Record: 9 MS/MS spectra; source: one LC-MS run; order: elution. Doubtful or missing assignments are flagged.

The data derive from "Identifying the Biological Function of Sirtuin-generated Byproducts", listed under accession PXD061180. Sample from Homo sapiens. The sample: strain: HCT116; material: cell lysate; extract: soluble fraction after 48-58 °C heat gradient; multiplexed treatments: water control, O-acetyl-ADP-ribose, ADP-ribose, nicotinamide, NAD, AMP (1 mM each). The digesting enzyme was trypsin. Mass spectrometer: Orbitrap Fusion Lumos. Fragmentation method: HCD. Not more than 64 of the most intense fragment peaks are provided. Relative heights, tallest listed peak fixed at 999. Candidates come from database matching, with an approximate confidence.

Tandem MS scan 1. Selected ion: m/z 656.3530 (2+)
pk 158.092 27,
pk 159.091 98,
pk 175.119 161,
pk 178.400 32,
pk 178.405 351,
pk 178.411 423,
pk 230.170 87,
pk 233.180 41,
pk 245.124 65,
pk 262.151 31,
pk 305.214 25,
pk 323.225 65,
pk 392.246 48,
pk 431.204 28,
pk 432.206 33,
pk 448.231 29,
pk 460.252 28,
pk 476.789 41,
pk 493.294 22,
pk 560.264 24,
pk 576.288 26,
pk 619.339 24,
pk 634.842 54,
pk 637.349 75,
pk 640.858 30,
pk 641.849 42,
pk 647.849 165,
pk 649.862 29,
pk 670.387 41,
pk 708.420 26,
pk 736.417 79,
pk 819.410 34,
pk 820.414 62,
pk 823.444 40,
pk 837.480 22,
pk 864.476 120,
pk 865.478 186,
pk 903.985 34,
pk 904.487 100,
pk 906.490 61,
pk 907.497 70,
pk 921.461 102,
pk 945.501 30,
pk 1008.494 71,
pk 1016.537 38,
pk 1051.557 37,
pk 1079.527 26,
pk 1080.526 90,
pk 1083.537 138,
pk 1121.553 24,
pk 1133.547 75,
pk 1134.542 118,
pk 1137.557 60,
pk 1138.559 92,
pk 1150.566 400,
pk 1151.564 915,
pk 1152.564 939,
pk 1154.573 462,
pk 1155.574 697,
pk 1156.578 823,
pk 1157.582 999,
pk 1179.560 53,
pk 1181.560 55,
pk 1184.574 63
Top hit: [+304.2071]-STGSVQWSR
Match confidence: fairly confident
Mass error: +0.8 ppm
Observed mass: 1310.691 Da
Residues the ladder does not order: G3-S4
Labelled peaks:
- y1, 175.119
- b6, 864.476
- W immonium, 159.091
- b5, 736.417
- b4, 637.349
- y2-NH3, 245.124
- b1, 392.246
- y7, 819.410
- y2, 262.151
- y3, 448.231
- y3-NH3, 431.204
- y1-NH3, 158.092
- y4, 576.288
- a5, 708.420
- cleaved tag, 305.214
- b4-H2O, 619.339
- b2, 493.294

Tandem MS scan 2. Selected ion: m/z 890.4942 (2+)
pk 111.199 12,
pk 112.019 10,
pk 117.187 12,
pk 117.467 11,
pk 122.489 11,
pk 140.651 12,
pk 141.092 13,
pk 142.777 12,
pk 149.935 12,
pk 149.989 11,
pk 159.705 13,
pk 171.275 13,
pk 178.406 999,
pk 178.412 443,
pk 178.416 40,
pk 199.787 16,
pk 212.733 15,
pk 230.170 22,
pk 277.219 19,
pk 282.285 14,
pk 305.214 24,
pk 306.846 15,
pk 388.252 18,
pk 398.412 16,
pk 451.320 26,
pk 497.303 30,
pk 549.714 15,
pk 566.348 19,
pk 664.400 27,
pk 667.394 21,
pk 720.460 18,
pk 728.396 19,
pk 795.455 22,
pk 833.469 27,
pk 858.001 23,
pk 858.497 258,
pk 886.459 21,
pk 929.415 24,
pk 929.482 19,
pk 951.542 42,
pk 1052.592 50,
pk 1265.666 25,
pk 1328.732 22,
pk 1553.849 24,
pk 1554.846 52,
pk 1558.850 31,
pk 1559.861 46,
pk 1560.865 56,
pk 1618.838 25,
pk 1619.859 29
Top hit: [+304.2071]-M[+15.9949]YLTGVQTDK[+304.2071]
Match confidence: fairly confident
Mass error: +0.3 ppm
Observed mass: 1778.974 Da
Residues the ladder does not order: Y2-L3
Labelled peaks:
- parent-CH4SO++, 858.497
- y7, 1052.592
- y6, 951.542
- b3-CH4SO, 664.400
- y1, 451.320
- b9-CH4SO, 1265.666
- cleaved tag, 305.214
- y4, 795.455
- y9, 1328.732
- y3, 667.394
- b5, 886.459
- y2, 566.348
- b3, 728.396

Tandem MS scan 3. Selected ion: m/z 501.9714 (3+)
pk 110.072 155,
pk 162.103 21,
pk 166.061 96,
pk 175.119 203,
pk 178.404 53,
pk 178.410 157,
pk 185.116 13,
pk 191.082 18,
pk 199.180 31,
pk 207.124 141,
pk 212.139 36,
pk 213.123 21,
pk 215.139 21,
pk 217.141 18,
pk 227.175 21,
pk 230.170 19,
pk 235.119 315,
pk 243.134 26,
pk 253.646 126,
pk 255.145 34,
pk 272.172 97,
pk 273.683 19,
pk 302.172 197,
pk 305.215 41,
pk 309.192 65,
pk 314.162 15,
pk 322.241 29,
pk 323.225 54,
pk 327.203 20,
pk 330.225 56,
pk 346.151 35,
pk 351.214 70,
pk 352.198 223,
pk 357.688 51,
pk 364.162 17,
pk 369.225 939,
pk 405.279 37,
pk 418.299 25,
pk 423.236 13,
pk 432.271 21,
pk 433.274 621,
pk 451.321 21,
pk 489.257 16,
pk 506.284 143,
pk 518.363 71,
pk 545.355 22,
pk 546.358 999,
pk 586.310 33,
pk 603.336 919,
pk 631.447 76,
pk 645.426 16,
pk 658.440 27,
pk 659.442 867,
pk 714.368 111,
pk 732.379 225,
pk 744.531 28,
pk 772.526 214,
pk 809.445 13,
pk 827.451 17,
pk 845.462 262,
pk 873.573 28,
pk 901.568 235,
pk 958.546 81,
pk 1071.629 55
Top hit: [+304.2071]-QLLIEPHPPR
Match confidence: confident
Mass error: +2.0 ppm
Observed mass: 1502.892 Da
Residues the ladder does not order: none
Labelled peaks:
- b2, 546.358
- y3, 369.225
- y5, 603.336
- b3, 659.442
- b1, 433.274
- internal PH, 235.119
- y7, 845.462
- b5, 901.568
- y6, 732.379
- y3-NH3, 352.198
- b4, 772.526
- y1, 175.119
- y5++, 302.172
- H immonium, 110.072
- y4, 506.284
- internal PH-CO, 207.124
- y4++, 253.646
- y6-H2O, 714.368
- y2, 272.172
- y8, 958.546
- a3, 631.447
- a2, 518.363
- y3-H2O, 351.214
- y9, 1071.629
- y6-H2O++, 357.688
- cleaved tag, 305.215
- a1, 405.279
- internal EPH-H2O, 346.151
- y2-NH3, 255.145
- y5-NH3, 586.310
- internal LL-CO, 199.180
- a4, 744.531
- a5, 873.573
- internal IE, 243.134
- internal IE-CO, 215.139
- internal LL, 227.175
- internal EPH, 364.162
- y7-H2O, 827.451
- y4-NH3, 489.257
- y7++, 423.236
- y3++, 185.116

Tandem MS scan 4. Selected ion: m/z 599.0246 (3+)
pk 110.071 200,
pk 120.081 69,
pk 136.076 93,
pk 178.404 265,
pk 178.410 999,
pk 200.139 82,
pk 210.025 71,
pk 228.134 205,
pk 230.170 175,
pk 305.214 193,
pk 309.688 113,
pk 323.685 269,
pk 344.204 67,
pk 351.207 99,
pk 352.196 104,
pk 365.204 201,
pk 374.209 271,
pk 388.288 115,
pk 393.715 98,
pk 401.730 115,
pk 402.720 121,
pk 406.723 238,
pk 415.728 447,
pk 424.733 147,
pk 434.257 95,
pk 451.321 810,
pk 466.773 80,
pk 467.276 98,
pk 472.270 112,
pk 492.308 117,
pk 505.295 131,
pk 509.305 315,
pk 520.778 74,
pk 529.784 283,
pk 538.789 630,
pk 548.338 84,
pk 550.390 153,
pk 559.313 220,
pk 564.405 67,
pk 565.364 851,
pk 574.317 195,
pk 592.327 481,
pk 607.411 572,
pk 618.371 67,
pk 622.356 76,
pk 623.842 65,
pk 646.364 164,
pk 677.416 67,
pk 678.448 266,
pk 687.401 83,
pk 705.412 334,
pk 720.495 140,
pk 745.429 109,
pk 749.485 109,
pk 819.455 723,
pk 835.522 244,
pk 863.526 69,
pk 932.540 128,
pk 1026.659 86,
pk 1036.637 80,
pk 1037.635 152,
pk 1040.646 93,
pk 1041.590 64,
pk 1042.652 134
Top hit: [+304.2071]-EASINLNAINK[+304.2071]
Match confidence: confident
Mass error: +1.3 ppm
Observed mass: 1794.052 Da
Residues the ladder does not order: none
Labelled peaks:
- y2, 565.364
- y1, 451.321
- b5, 819.455
- b3, 592.327
- b4, 705.412
- y3, 678.448
- b3-H2O, 574.317
- cleaved tag, 305.214
- b2, 505.295
- b6, 932.540
- y4, 749.485
- b1, 434.257
- y2-NH3, 548.338
- b4-H2O, 687.401
- y5, 863.526
- a4, 677.416

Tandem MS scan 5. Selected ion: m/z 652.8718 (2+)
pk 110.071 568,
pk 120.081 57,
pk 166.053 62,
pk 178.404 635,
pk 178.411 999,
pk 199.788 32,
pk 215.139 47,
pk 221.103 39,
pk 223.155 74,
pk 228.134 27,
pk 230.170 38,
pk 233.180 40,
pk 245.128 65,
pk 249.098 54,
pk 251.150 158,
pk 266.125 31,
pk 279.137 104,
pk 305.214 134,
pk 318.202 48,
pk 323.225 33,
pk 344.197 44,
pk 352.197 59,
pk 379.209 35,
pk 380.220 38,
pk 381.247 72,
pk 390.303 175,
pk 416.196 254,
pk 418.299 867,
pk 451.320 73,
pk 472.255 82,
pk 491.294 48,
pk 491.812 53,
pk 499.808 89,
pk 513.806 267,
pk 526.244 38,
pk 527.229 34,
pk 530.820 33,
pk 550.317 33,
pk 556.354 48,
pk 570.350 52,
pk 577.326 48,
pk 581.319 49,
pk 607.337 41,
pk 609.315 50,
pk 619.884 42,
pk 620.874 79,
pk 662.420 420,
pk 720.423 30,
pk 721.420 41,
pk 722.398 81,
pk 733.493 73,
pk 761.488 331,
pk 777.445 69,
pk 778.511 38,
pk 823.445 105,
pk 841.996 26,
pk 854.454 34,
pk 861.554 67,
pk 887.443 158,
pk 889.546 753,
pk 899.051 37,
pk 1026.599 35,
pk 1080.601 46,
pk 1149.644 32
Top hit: [+304.2071]-IPFVQHLM[+15.9949]
Match confidence: confident
Mass error: +0.6 ppm
Observed mass: 1303.729 Da
Residues the ladder does not order: P2-F3
Labelled peaks:
- b1, 418.299
- b5, 889.546
- H immonium, 110.071
- b3, 662.420
- b4, 761.488
- b6++, 513.806
- y3, 416.196
- a1, 390.303
- internal HL, 251.150
- y7, 887.443
- cleaved tag, 305.214
- y7-CH4SO, 823.445
- y2, 279.137
- internal PFVQ, 472.255
- internal PFVQHL, 722.398
- parent-CH4SO++, 620.874
- internal HL-CO, 223.155
- a4, 733.493
- a5, 861.554
- internal PF, 245.128
- y1, 166.053
- y3-CH4SO, 352.197
- F immonium, 120.081
- b7++, 570.350
- internal PFVQH, 609.315
- y2-CH4SO, 215.139
- internal PFV, 344.197
- y4-H2O, 526.244
- b6, 1026.599
- internal QHL, 379.209
- y4-NH3, 527.229
- internal QH, 266.125
- internal VQ, 228.134

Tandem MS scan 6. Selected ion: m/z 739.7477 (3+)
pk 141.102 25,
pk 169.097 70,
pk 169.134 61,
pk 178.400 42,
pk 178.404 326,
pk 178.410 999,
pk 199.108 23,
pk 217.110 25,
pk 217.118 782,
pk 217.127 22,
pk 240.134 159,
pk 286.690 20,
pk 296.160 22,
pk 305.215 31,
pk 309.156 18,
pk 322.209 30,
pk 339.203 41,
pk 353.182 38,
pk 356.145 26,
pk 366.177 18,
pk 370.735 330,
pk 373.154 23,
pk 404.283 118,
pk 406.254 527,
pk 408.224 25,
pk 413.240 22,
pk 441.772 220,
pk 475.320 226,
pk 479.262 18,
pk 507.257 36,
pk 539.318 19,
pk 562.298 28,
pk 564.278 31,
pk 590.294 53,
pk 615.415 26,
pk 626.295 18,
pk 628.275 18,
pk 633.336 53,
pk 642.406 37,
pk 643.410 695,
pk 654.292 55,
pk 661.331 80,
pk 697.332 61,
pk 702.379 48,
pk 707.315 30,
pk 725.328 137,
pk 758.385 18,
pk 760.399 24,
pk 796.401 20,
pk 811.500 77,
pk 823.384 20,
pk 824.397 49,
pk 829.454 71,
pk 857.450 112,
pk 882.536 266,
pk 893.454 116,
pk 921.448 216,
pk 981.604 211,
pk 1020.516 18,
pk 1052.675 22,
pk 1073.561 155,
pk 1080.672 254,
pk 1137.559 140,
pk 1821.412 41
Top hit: [+304.2071]-VAPAPAAVVPPTGPGM[+15.9949]APVPT
Match confidence: leaning
Lower-ranked matches: [+304.2071]-VAPAPAAVVPPTGP[+15.9949]GMAPVPT, doubtful
These differ only in where the modification sits.
Observed mass: 2216.221 Da
Labelled peaks, taking the likeliest candidate:
- y2, 217.118
- b4, 643.410
- b7, 882.536
- b9, 1080.672
- b2, 475.320
- b8, 981.604
- internal APA, 240.134
- y12-CH4SO, 1073.561
- y12, 1137.559
- b1, 404.283
- b6, 811.500
- y9-H2O, 824.397
- internal PAAV, 339.203
- internal PPTG, 353.182
- internal PPTGPG, 507.257
- cleaved tag, 305.215
- a4, 615.415
- internal PAPAA, 408.224
- y2-H2O, 199.108
- internal PGM[+15.9949]A, 373.154
- a9, 1052.675
- y4, 413.240
- internal PPT, 296.160

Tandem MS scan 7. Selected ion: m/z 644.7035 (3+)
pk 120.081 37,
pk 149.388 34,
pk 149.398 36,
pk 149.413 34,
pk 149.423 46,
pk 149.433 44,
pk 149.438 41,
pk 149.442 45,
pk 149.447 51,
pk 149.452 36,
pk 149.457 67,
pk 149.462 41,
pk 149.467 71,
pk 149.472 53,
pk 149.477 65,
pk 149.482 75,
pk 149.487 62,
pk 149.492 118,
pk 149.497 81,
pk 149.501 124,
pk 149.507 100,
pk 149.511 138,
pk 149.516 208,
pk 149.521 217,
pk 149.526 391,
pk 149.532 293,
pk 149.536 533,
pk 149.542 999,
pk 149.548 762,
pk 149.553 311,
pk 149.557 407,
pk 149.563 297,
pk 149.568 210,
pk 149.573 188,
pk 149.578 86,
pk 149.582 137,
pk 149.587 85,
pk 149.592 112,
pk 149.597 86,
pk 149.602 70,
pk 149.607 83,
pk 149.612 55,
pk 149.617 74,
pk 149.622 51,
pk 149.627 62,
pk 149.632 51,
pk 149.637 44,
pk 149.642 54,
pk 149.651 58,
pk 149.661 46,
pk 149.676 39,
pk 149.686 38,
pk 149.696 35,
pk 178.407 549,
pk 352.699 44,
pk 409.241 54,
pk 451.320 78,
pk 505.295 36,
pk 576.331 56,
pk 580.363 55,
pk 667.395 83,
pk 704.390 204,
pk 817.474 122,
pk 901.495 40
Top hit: [+304.2071]-EAAQLLTSFSEK[+304.2071]
Match confidence: fairly confident
Mass error: +1.3 ppm
Observed mass: 1931.089 Da
Residues the ladder does not order: E1-A2, L6-T7, S8-F9
Labelled peaks:
- b4, 704.390
- b5, 817.474
- y3, 667.395
- y1, 451.320
- b3, 576.331
- y2, 580.363
- y5, 901.495
- F immonium, 120.081
- b2, 505.295

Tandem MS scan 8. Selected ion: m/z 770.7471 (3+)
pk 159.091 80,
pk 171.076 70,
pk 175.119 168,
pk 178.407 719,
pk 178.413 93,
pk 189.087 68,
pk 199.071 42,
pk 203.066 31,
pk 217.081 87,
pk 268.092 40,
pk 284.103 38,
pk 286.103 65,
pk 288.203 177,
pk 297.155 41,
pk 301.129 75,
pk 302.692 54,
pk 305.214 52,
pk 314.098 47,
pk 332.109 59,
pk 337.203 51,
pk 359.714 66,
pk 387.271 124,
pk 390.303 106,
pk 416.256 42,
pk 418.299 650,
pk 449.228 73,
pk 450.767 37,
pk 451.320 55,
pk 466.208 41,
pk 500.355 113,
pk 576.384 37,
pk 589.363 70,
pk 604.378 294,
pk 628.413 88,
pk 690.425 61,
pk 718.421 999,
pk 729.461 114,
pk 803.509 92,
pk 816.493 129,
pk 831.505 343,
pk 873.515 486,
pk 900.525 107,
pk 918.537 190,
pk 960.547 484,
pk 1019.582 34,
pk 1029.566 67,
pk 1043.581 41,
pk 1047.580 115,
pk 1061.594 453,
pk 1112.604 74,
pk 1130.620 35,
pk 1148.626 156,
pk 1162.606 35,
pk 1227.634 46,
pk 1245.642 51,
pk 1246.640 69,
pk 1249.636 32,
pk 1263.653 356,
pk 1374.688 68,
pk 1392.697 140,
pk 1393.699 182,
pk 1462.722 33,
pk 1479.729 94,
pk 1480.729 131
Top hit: [+304.2071]-IWNLSEN[+0.9840]STSGSTQLVLR
Match confidence: confident
Mass error: +0.3 ppm
Observed mass: 2309.219 Da
Residues the ladder does not order: none
Labelled peaks:
- b3, 718.421
- b1, 418.299
- y8, 873.515
- y9, 960.547
- y10, 1061.594
- y12, 1263.653
- b4, 831.505
- b2, 604.378
- b5, 918.537
- y13 M+1, 1393.699
- y2, 288.203
- y1, 175.119
- y11, 1148.626
- y13, 1392.697
- y14 M+1, 1480.729
- y7, 816.493
- y3, 387.271
- b6, 1047.580
- y6, 729.461
- y4, 500.355
- b5-H2O, 900.525
- a1, 390.303
- y14, 1479.729
- a4, 803.509
- y5, 628.413
- internal SE, 217.081
- W immonium, 159.091
- internal WN, 301.129
- internal ST-H2O, 171.076
- y12-H2O M+1, 1246.640
- y13-H2O, 1374.688
- internal ST, 189.087
- b6-H2O, 1029.566
- a3, 690.425
- internal SEN[+0.9840], 332.109
- cleaved tag, 305.214
- y12-H2O, 1245.642
- internal SEN[+0.9840]-H2O, 314.098
- internal SE-H2O, 199.071
- y10-H2O, 1043.581
- a2, 576.384
- y11-H2O, 1130.620
- b7, 1162.606
- a6, 1019.582
- b8, 1249.636
- internal N[+0.9840]S, 203.066

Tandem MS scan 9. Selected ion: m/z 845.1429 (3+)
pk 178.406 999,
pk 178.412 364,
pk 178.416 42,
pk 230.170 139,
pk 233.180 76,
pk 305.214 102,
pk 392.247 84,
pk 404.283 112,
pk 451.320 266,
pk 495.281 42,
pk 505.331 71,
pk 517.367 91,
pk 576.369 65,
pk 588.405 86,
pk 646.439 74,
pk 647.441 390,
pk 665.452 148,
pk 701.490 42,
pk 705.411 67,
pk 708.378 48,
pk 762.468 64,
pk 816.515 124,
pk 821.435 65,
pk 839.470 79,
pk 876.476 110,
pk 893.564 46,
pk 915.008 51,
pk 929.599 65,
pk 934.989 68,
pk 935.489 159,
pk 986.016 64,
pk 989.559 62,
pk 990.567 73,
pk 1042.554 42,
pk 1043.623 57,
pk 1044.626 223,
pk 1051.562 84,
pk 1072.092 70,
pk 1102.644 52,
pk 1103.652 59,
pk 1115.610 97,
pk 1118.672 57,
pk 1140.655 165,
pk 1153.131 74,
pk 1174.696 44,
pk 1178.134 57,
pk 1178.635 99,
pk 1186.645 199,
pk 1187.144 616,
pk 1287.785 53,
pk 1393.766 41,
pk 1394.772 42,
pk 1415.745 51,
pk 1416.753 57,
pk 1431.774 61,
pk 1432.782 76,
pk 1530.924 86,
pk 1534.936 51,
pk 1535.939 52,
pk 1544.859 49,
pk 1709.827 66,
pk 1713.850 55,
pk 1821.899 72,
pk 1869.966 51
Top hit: [+304.2071]-SLAEGNLLYQPQLDTLK[+304.2071] + a sodium ion in place of a proton (+21.982 Da) (site open)
Match confidence: fairly confident
Observed mass: 2532.407 Da
Labelled peaks:
- y3-H2O, 647.441
- y1, 451.320
- y7, 1140.655
- y3, 665.452
- b6, 876.476
- cleaved tag, 305.214
- b1, 392.247
- parent-NH3+++, 839.470
- y9 M+1, 1432.782
- b7 M+1, 990.567
- b2, 505.331
- b4, 705.411
- b3, 576.369
- b7, 989.559
- y9, 1431.774
- b8 M+1, 1103.652
- b8, 1102.644
- y13++, 915.008
- y10, 1544.859
- b10 M+1, 1394.772
- b10, 1393.766